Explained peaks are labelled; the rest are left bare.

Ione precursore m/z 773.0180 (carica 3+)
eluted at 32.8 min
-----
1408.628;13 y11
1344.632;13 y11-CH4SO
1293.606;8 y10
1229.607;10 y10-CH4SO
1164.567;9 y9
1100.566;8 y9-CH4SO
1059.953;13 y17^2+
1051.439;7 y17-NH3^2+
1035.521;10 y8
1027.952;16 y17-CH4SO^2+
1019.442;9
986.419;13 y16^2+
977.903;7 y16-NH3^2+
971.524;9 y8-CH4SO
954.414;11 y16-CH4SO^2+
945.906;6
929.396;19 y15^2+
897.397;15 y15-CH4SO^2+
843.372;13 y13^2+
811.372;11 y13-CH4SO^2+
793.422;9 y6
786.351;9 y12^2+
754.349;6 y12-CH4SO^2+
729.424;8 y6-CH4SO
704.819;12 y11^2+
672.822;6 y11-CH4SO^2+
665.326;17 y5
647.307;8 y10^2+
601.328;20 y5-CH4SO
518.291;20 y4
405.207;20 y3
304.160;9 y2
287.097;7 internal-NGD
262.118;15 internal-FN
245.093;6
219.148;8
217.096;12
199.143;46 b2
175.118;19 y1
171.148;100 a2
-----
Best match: VVFNGDNYDEENQKM(ox)LTER (99%)
Formula: C97H149N27O37S; Error: -0.3 ppm; Bonds covered: 15 of 18; Neutral mass: 2316.032 Da; Stretches of unproven order: G5-D6, N12-Q13

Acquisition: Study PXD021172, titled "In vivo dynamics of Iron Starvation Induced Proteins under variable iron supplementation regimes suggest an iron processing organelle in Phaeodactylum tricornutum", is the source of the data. The origin of the sample is Phaeodactylum tricornutum. Recorded for this sample: material: cells. The digest was prepared with trypsin. Instrument: Q Exactive Plus.